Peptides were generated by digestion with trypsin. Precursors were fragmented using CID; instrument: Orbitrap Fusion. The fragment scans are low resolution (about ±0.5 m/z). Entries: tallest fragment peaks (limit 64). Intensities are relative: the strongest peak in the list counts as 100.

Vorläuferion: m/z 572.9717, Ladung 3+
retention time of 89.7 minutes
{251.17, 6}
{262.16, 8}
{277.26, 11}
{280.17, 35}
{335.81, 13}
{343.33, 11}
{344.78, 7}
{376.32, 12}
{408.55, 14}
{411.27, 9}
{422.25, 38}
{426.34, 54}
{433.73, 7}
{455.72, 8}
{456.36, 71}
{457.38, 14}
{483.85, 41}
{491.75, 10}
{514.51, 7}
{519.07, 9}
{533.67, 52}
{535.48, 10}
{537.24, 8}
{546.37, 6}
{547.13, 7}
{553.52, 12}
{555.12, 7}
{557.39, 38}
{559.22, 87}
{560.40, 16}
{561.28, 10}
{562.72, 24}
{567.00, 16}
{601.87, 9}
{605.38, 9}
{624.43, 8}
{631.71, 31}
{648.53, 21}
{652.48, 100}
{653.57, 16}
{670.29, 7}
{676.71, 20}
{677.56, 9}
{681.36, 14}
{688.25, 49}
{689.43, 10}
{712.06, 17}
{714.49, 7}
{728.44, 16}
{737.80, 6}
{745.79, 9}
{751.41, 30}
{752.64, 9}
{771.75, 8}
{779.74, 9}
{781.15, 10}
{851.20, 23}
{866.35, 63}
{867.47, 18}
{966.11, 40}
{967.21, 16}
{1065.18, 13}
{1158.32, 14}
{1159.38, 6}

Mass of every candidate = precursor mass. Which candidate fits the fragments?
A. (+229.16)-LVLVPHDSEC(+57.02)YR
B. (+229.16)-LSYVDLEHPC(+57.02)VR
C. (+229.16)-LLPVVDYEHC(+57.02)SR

(+229.16)-LLPVVDYEHC(+57.02)SR, candidate C. Matched fragment ions of the b and y series: 8 for A, 6 for B and 23 for C.

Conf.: 0.99
Ions assigned: {"262.16": "y2", "280.17": "y4^2+", "343.33": "b1", "344.78": "y5^2+", "422.25": "y3", "426.34": "y6^2+", "433.73": "b6^2+", "456.36": "b2", "457.38": "b2 iso1", "483.85": "y7^2+", "533.67": "y8^2+", "553.52": "b3", "559.22": "y4", "560.40": "y4 iso1", "567.00": "precursor-H2O^3+", "624.43": "a4", "631.71": "y10^2+", "648.53": "b9^2+", "652.48": "b4", "653.57": "b4 iso1", "670.29": "y5-H2O", "688.25": "y5", "689.43": "y5 iso1", "728.44": "b10^2+", "751.41": "b5", "771.75": "b11^2+", "851.20": "y6", "866.35": "b6", "867.47": "b6 iso1", "966.11": "y7", "967.21": "y7 iso1"}